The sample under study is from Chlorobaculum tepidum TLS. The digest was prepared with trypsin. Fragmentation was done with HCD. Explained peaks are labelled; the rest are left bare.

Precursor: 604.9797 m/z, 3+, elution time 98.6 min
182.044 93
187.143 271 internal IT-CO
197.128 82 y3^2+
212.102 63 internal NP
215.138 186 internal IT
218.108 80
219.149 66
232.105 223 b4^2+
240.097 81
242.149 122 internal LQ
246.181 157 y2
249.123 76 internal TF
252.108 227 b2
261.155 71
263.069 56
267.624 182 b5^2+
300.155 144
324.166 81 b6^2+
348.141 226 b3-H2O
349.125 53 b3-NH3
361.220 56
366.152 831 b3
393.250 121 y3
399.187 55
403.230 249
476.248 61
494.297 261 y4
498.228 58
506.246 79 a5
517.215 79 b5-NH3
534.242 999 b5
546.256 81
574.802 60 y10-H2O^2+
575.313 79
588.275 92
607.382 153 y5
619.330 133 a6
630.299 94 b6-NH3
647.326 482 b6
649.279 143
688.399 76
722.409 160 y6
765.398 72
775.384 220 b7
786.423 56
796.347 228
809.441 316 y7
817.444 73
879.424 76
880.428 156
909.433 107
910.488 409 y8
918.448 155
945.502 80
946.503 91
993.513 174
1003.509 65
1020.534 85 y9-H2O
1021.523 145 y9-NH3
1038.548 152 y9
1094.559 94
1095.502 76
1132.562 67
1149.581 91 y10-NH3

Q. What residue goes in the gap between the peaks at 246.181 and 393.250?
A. gap=147.069; residue=phenylalanine (F); residue mass=147.068

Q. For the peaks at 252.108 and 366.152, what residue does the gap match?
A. The residue matching the gap of 114.044 is asparagine (N), residue mass 114.043.

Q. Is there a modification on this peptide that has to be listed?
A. No modifications to list.

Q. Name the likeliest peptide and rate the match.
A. HNNPALQQTSDITFVK (99%)
Likely also present: LGELFEETDR, 2+, precursor 604.79. Ions: 300.155 (b3) | 649.279 (y5) | 796.347 (y6) | 909.433 (y7)